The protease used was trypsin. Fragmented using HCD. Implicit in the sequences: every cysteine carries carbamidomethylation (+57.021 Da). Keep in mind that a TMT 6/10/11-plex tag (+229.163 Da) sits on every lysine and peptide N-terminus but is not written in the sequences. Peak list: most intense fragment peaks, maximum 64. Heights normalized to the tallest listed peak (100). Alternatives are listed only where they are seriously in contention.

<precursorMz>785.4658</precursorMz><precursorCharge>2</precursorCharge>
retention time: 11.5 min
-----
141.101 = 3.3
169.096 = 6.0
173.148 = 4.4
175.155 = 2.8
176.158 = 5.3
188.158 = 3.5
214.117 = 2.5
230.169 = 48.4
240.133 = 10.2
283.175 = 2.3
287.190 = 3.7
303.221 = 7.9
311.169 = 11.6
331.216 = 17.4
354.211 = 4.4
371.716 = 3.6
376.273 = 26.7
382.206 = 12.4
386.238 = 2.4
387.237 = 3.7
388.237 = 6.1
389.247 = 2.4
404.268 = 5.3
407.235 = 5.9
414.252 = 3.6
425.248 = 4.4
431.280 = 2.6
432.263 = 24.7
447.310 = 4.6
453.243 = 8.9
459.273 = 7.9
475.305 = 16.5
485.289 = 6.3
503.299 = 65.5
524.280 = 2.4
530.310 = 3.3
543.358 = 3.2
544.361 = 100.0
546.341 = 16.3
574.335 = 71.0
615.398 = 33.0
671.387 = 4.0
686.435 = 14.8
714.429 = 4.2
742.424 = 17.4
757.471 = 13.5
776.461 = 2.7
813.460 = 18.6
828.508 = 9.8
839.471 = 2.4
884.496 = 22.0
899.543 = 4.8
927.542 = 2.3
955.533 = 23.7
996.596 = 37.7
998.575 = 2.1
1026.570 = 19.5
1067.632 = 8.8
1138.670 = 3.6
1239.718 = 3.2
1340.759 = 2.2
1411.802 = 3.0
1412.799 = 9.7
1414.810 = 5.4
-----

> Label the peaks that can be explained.
376.273 (y1) | 447.310 (y2) | 544.361 (y3) | 615.398 (y4) | 686.435 (y5) | 757.471 (y6) | 828.508 (y7) | 899.543 (y8) | 996.596 (y9) | 1067.632 (y10) | 1138.670 (y11) | 1239.718 (y12) | 331.216 (b1) | 432.263 (b2) | 503.299 (b3) | 574.335 (b4) | 671.387 (b5) | 742.424 (b6) | 813.460 (b7) | 884.496 (b8) | 955.533 (b9) | 1026.570 (b10) | 414.252 (b2-H2O) | 485.289 (b3-H2O) | 303.221 (a1) | 404.268 (a2) | 475.305 (a3) | 546.341 (a4) | 714.429 (a6) | 927.542 (a9) | 998.575 (a10) | 776.461 (precursor-H2O²⁺) | 141.101 (internal-AP-CO) | 169.096 (internal-AP) | 214.117 (internal-AAA) | 240.133 (internal-AAP) | 311.169 (internal-AAPA) | 382.206 (internal-PAAAA) | 453.243 (internal-PAAAAA) | 230.169 (whole tag)

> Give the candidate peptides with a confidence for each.
1) TTAAPAAAAAPAK (almost certain)

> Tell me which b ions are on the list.
b1, b2, b3, b4, b5, b6, b7, b8, b9 and b10.